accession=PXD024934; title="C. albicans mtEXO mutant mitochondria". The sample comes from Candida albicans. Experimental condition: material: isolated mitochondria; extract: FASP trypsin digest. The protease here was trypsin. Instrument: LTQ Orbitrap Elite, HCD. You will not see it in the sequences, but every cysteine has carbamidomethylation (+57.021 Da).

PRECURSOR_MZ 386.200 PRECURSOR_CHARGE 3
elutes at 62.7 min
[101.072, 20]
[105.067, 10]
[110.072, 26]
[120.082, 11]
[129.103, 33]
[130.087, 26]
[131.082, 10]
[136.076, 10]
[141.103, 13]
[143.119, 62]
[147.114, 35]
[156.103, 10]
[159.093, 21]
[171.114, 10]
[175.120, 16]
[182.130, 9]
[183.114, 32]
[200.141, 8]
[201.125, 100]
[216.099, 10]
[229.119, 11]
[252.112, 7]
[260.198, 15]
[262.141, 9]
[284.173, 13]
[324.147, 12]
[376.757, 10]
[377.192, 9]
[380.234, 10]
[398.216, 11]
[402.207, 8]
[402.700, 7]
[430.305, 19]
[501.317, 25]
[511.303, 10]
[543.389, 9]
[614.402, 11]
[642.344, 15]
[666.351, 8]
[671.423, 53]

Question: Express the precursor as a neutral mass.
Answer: By the relation M = (m/z − 1.00728) × 3, M is 1155.578 Da.

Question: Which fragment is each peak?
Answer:
- 147.11: y1 +K
- 284.17: y2 +H
- 398.22: y3 +N
- 511.30: y4 +L
- 642.34: y5 +M
- 229.12: b2 +DL
- 129.10: y1-H2O
- 130.09: y1-NH3
- 377.19: y6-NH3++
- 201.13: a2
- 101.07: Imm-Q
- 110.07: Imm-H

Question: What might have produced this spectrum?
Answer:
1. DLASQMLNHK (99%)

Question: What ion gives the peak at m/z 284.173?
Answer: The peak at m/z 284.173 comes from y2, that is, the last 2 residues (HK), charge 1+.

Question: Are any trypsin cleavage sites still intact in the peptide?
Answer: No site was missed.

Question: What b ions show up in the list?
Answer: b2.